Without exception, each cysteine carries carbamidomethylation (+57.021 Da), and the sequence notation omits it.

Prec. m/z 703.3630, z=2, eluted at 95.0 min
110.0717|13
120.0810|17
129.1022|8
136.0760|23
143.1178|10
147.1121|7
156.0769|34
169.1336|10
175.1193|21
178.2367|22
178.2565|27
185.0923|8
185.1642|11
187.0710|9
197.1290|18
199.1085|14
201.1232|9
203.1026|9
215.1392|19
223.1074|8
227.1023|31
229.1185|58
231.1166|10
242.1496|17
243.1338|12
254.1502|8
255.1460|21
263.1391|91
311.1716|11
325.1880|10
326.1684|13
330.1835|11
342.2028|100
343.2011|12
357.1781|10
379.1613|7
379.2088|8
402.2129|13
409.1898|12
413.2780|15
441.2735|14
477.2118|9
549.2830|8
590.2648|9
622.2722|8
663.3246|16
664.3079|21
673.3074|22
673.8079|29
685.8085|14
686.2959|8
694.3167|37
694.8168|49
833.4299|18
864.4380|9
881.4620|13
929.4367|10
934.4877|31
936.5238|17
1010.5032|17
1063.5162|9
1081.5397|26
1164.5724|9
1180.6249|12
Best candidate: AGLTETGINFFVH (prob. 99%)
Molecular formula: C65H96N16O19
Calculated mass: 1404.7038 Da
Mass error: +5.5 ppm
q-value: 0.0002
Specificity: one end was not made by the enzyme
Residues whose order the peaks leave open: A1-L3, G7-I8
Fragment assignments:
immonium H: 110.0717
immonium F: 120.0810
y1: 156.0769
b3: 242.1496
y2: 255.1460
b4-H2O: 325.1880
b4: 343.2011
y3: 402.2129
y4: 549.2830
y5: 663.3246
y7: 833.4299
y8: 934.4877
y9: 1063.5162
y10: 1164.5724

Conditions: In terms of species, the sample is from Moorella thermoacetica ATCC 39073. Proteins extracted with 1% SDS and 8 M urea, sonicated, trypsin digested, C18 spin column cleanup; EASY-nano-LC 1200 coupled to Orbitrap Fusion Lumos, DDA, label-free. Sample details: strain: ATCC 39073. Cleaved with trypsin. Instrument: Orbitrap Fusion Lumos; fragmentation: HCD.